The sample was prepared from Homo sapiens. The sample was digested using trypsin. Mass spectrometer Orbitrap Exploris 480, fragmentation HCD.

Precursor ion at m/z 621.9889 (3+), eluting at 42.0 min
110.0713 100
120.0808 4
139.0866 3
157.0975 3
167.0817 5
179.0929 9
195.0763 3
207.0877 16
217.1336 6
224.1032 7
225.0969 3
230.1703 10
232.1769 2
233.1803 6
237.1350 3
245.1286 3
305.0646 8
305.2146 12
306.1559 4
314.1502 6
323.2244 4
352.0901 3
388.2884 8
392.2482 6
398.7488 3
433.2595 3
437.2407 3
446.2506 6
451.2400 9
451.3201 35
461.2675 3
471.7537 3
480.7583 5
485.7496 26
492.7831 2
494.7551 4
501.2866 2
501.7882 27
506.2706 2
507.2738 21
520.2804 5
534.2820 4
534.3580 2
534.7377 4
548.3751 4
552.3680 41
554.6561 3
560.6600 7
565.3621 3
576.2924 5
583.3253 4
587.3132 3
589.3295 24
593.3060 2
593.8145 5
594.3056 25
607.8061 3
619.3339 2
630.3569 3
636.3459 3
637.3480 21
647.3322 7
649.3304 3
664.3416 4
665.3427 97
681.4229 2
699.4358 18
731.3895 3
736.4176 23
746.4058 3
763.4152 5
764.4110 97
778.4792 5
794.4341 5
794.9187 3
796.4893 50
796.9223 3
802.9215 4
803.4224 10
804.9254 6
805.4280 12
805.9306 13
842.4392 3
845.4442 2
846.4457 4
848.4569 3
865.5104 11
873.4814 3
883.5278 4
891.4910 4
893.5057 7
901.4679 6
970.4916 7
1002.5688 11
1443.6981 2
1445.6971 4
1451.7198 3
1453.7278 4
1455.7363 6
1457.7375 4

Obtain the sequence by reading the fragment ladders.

The precursor is at m/z 621.9889, its charge is 3+, and its neutral mass is 1862.945 Da.

Here is the y series, read from the C-terminus and starting from water plus a proton (19.018):
y1 451.3201: +432.3023 = K(+304.21)
y2 552.3680: +101.0479 = T
y3 699.4358: +147.0678 = F
y4 796.4893: +97.0535 = P
What is left from the last y ion to MH+: 1067.46 = unidentified residues

b series (read from the N-terminus; start 1.007, a proton):
b1 392.2482: +391.2409 = S with the terminal +304.21
b2 507.2738: +115.0256 = D
b3 594.3056: +87.0318 = S
b4 665.3427: +71.0371 = A
b5 764.4110: +99.0683 = V
b6 901.4679: +137.0569 = H

Between the cleavages of b 901.4679 and y 796.4893, by the precursor mass: 167.00 = S(+79.97)

Peptide matched to the spectrum: [TMTpro]-SDSAVHS[Phospho]PFTK[TMTpro], computed mass 1862.942 Da.

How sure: 0.99
Interpreted peaks: immonium H = 110.0713; b4 = 665.3427; b5 = 764.4110; y4 = 796.4893; y2 = 552.3680; y1 = 451.3201; y6-H3PO4 2+ = 501.7882; b7-H3PO4 2+ = 485.7496; b3 = 594.3056; prec-H3PO4 3+ = 589.3295; a5 = 736.4176; a4 = 637.3480; b2 = 507.2738; y3 = 699.4358; tag ion = 305.2146; y5-H3PO4 = 865.5104; y6-H3PO4 = 1002.5688; b6 2+ = 451.2400; internal HS[Phospho] = 305.0646; b4-H2O = 647.3322; b7-H3PO4 = 970.4916; b6 = 901.4679; internal PF-CO = 217.1336; b1 = 392.2482; b3-H2O = 576.2924; y4-H2O = 778.4792; b7 2+ = 534.7377; immonium F = 120.0808; internal VH = 237.1350; b5-H2O = 746.4058; y4 2+ = 398.7488; a6 = 873.4814; b9-H3PO4 2+ = 607.8061; internal PF = 245.1286; y5-H3PO4 2+ = 433.2595; y9-H3PO4 2+ = 630.3569; y2-H2O = 534.3580; y3-H2O = 681.4229